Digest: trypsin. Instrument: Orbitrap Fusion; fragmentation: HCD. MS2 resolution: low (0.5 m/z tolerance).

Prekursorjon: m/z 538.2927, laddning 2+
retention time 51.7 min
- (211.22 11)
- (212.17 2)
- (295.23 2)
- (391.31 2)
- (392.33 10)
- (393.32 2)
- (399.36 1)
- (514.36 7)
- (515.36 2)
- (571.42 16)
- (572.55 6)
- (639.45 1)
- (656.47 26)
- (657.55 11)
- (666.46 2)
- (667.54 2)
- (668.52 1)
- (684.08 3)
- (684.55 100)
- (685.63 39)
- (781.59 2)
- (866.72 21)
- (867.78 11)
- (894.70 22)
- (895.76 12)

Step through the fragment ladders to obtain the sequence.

Precursor record: m/z 538.2927 | charge 2+ | neutral mass 1074.571 Da.

Reading the b ions from the N-terminus, with a proton (1.007) as the start:
b? 399.36: +398.35 = a gap (residues unknown)
b? 514.36: +115.00 = D
b? 571.42: +57.06 = G
b? 684.55: +113.13 = L/I
b? 781.59: +97.04 = P
b? 894.70: +113.11 = L/I
Interval from the last b ion to the full peptide (MH+ less H2O): 162.87 = Y

Result: [398.35 Da]DGLPLY, incomplete where a mass is shown. Read L as L or I.

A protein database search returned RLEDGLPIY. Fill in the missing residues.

Gap 398.35 -> RLE (398.228)
Peptide mass: 1074.571 Da (calculated).

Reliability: near certain, 99%
Labelled peaks: 295.23 -> y2 | 391.31 -> b7++ | 392.33 -> y3 | 393.32 -> y3 isotope | 399.36 -> b3 | 514.36 -> b4 | 515.36 -> b4 isotope | 571.42 -> b5 | 572.55 -> b5 isotope | 656.47 -> a6 | 666.46 -> b6-H2O | 684.55 -> b6 | 685.63 -> b6 isotope | 781.59 -> b7 | 866.72 -> a8 | 894.70 -> b8 | 895.76 -> b8 isotope